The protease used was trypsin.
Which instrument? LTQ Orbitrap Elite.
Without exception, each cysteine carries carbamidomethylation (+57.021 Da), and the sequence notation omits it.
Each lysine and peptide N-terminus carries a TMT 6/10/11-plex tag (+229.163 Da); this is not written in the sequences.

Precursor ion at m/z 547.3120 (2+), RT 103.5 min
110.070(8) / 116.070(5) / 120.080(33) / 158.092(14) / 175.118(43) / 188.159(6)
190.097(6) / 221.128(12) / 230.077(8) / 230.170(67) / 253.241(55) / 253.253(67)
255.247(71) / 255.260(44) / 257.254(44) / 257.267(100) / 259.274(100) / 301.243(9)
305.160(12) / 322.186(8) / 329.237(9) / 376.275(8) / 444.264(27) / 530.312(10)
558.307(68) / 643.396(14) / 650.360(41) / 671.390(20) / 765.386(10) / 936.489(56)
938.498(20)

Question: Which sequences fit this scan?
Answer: VDNLTFR
Certainty: very strong

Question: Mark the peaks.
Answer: {"y1+ +R": 175.118, "y2+ +F": 322.186, "y5+ +NLT": 650.360, "y6+ +D": 765.386, "b1+ +V": 329.237, "b2+ +D": 444.264, "b3+ +N": 558.307, "b4+ +L": 671.390, "y1-NH3+": 158.092, "y2-NH3+": 305.160, "a1+": 301.243, "a3+": 530.312, "a4+": 643.396, "imm(F)": 120.080, "intact tag": 230.170}